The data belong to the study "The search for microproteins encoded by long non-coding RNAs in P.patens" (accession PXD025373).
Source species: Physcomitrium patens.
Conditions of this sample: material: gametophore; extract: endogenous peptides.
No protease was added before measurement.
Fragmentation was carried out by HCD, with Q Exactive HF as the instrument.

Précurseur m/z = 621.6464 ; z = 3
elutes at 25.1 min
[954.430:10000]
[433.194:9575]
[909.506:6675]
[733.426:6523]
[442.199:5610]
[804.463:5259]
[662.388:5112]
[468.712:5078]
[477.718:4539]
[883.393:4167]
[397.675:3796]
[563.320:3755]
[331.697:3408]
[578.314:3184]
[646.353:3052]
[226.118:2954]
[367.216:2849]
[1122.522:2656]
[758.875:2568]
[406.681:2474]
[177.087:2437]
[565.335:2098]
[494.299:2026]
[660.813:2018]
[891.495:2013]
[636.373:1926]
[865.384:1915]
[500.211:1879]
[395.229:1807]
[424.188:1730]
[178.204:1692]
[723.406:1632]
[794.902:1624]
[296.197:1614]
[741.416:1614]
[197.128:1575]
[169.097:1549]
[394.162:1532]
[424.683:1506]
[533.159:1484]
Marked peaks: 177.09 = y2 +AS, 741.42 = y8, 909.51 = y10 +PA, 500.21 = b5, 406.68 = b8++ +PQS, 883.39 = b9 +A, 442.20 = b9++, 954.43 = b10 +A, 477.72 = b10++, 1122.52 = b12 +PA, 660.81 = b14++ +PT, 758.88 = b16++ +PV, 723.41 = y8-H2O, 891.50 = y10-H2O, 397.68 = b8-H2O++, 865.38 = b9-H2O, 433.19 = b9-H2O++, 468.71 = b10-H2O++, 169.10 = internal AP, 197.13 = internal PV, 226.12 = internal PQ, 296.20 = internal PVV, 395.23 = internal PTPV, 494.30 = internal PTPVV, 563.32 = internal PAPTPV, 565.34 = internal PTPVVA
Hits:
1) SSHSTPQSAAPAPTPVVAAS: 0.90
PTMs: none | Chemical formula: C79H127N23O29 | Calculated monoisotopic mass: 1861.9170 Da | Error: +0.2 ppm | Cleavages seen: 8 of 19 | Protein match: Uncharacterized protein (LOC112275815, A9SVQ5) | Measured neutral mass: 1861.917 Da | Order taken from the database: S1-T5, P6-S8, P11-A12, P13-T14, P15-V16, V17-A18, A19-S20